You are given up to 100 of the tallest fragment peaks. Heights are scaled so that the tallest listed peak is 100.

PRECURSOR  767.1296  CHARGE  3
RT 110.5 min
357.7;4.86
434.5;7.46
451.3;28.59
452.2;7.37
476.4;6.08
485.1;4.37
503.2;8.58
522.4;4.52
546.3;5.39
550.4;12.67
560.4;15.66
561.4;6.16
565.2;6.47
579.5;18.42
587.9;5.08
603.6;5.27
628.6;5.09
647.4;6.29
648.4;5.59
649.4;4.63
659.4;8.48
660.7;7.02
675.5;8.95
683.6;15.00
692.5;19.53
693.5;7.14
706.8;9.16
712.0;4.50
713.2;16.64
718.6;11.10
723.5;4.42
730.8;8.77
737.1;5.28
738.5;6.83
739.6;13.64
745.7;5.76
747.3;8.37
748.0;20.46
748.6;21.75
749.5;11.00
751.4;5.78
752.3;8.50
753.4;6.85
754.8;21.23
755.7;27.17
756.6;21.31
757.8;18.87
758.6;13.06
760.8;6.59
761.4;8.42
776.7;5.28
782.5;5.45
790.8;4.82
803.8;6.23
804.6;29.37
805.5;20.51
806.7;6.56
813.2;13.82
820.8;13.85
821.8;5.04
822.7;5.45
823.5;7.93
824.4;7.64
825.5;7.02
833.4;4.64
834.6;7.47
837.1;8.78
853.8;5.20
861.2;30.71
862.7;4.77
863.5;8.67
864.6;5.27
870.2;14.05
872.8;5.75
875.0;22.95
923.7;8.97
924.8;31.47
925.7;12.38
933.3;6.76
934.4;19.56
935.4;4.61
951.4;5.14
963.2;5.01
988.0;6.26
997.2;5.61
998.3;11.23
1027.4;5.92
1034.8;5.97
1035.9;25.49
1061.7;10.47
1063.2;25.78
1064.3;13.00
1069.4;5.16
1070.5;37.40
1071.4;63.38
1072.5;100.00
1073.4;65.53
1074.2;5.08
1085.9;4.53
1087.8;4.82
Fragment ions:
924.8 → b10^2
861.2 → b9^2
804.6 → b4 or b8^2
451.3 → y1
748.6 → y7^2
748.0 → b7^2
934.4 → y10^2 or y5
692.5 → y3
579.5 → y2
683.6 → b6^2
813.2 → y8^2
761.4 → precursor-H2O^3
452.2 → y1 isotope
693.5 → y3 isotope
647.4 → a3
546.3 → b2
Leading candidate: [TMTpro]-QLEEEK[TMTpro]EILQK[TMTpro]
Conf.: near certain
Chemical formula: C84[13C]21H178N18[15N]6O31
Monoisotopic mass: 2298.3616 Da
Precursor error: +2.3 ppm
Order not shown by the fragments: Q1-L2, E5-K6

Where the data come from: Sampled organism(s): Homo sapiens. Sample details: strain: HEK293A; material: cells; extract: streptavidin pulldown of biotinylated proteins; multiplexed conditions: Galphaq(Q209L)-TurboID, Galphaq(wild type)-TurboID, TurboID-CaaX control. The digest was prepared with trypsin. Fragment spectra were generated by CID and measured on Orbitrap Fusion. Fragment m/z values are accurate only to about 0.5.